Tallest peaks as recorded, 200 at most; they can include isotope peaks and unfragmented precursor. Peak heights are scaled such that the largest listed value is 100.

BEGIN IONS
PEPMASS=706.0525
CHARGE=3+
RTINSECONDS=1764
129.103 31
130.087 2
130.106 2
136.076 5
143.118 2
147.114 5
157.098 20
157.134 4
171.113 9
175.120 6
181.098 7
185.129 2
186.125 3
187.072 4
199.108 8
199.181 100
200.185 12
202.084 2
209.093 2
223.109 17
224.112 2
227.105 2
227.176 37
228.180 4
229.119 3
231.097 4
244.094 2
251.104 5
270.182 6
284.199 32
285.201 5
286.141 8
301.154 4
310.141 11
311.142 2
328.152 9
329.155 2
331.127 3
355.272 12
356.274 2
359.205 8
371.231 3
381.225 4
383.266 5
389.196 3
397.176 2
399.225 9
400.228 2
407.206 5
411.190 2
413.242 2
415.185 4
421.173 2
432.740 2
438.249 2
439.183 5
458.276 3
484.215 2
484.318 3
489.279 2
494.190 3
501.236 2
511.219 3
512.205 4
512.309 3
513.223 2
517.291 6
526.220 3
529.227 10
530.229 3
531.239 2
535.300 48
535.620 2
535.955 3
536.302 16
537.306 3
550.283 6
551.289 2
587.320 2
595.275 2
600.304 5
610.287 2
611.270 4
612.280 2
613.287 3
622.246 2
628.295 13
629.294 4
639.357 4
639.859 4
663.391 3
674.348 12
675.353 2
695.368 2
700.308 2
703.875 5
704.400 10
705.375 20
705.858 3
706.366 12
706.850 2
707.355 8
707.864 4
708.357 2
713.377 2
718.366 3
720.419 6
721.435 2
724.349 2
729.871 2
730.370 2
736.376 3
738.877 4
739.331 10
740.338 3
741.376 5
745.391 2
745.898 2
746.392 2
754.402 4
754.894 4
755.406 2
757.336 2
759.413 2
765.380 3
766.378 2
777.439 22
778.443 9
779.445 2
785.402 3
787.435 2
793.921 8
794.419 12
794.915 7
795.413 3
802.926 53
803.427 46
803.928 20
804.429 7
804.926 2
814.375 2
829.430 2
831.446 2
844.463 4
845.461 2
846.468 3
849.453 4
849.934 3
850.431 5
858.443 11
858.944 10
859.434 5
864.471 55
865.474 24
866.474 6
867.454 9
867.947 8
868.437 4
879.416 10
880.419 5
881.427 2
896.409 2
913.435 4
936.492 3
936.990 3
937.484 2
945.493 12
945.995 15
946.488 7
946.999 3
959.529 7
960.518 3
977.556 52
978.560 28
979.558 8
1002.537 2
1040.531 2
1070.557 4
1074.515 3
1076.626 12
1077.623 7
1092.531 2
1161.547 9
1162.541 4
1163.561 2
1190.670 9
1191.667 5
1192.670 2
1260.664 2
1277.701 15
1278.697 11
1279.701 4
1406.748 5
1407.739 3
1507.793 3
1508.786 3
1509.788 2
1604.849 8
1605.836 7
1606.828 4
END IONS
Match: IIGVEPTESNVLSGGKPGPHK
P(correct): 99%
Mods: none
Chemical formula: C93H154N26O30
Calculated mass: 2115.1324 Da
Precursor mass error: +1.5 ppm
Peak assignments: y_1 (147.114), y_3 (381.225), y_4 (438.249), y_5 (535.300), y_6 (663.391), y_7 (720.419), y_8 (777.439), y_9 (864.471), y_9^2+ (432.740), y_10 (977.556), y_10^2+ (489.279), y_11 (1076.626), y_12 (1190.670), y_13 (1277.701), y_13^2+ (639.357), y_14 (1406.748), y_14^2+ (703.875), y_15 (1507.793), y_15^2+ (754.402), y_16 (1604.849), y_16^2+ (802.926), y_17^2+ (867.454), y_19^2+ (945.493), b_2 (227.176), b_3 (284.199), b_4 (383.266), b_5 (512.309), b_10 (1040.531), y_1-H2O (129.103), y_1-NH3 (130.087), y_9-H2O (846.468), y_12-NH3^2+ (587.320), y_13-NH3 (1260.664), y_14-NH3^2+ (695.368), y_15-H2O^2+ (745.391), y_16-H2O^2+ (793.921), y_16-NH3^2+ (794.419), y_17-H2O^2+ (858.443), y_19-H2O^2+ (936.492), b_17-NH3^2+ (831.446), a_2 (199.181), a_4 (355.272), a_5 (484.318), int. IG-CO (143.118), int. GV (157.098), int. IG (171.113), int. PT-H2O (181.098), int. GK (186.125), int. PT (199.108), int. SN (202.084), int. EP-H2O (209.093), int. EP (227.105), int. VE (229.119), int. TE (231.097), int. IGV (270.182), int. GVE (286.141), int. SNV (301.154), int. EPT-H2O (310.141), int. EPT (328.152), int. ESN (331.127), int. PGPH (389.196), int. IGVE (399.225), int. PTES (415.185), int. PTESN (529.227), int. PTESNV (628.295), y_1-H2O isotope (130.106), a_2 isotope (200.185), b_2 isotope (228.180), b_3 isotope (285.201), int. EPT-H2O isotope (311.142), int. EPT isotope (329.155), a_4 isotope (356.274), int. IGVE isotope (400.228), int. PTESN isotope (530.229), y_5 isotope (536.302), y_5 2nd isotope (537.306), int. PTESNV isotope (629.294), y_13^2+ isotope (639.859), y_15-H2O^2+ isotope (745.898), y_8 isotope (778.443), y_8 2nd isotope (779.445), y_16-NH3^2+ isotope (794.915), y_16-NH3^2+ 2nd isotope (795.413), y_16^2+ isotope (803.427), y_16^2+ 2nd isotope (803.928), y_16^2+ 3rd isotope (804.429), y_17-H2O^2+ isotope (858.944), y_9 isotope (865.474), y_9 2nd isotope (866.474), y_19-H2O^2+ isotope (936.990), y_19-H2O^2+ 2nd isotope (937.484), y_19^2+ isotope (945.995), y_19^2+ 2nd isotope (946.488), y_10 isotope (978.560), y_10 2nd isotope (979.558), y_11 isotope (1077.623), y_12 isotope (1191.667), y_12 2nd isotope (1192.670), y_13 isotope (1278.697), y_13 2nd isotope (1279.701), y_15 isotope (1508.786), y_15 2nd isotope (1509.788)
Probably co-isolated: SYSDDGISEVPSR, charge 2, m/z 706.32; its peaks: y_1 (175.120), b_2 (251.104), y_3 (359.205), y_4 (458.276), y_6 (674.348), y_7 (787.435), y_10 (1074.515), y_11 (1161.547)

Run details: Enzyme: trypsin. Fragmentation was done with HCD.